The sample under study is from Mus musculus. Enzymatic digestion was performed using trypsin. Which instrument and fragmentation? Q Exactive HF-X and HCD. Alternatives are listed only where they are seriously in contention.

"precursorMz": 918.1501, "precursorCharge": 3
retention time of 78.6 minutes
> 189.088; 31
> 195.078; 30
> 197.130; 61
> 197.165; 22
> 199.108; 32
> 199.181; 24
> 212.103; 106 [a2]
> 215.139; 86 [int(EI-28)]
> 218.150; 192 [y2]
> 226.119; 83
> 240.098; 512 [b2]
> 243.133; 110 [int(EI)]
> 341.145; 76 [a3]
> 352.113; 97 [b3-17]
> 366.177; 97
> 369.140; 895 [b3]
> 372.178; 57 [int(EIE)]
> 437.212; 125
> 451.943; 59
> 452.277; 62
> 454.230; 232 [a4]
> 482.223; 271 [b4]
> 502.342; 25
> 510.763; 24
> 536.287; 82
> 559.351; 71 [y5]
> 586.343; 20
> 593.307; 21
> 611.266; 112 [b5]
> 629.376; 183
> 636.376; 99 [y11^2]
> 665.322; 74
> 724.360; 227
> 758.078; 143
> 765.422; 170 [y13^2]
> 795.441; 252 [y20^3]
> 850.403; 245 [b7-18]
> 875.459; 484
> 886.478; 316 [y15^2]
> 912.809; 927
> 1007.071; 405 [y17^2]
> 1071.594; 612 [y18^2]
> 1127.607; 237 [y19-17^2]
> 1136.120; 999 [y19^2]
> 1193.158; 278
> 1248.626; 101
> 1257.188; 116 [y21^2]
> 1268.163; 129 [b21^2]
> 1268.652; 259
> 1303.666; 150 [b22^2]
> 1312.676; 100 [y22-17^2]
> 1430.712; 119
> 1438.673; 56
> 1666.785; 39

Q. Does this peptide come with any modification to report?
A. Modified: yes (cyclisation to pyroglutamate on the N-terminus).

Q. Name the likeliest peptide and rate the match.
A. (pyro)-QQEIEEKLIEEETARRVEELVAK
Posterior probability: 99%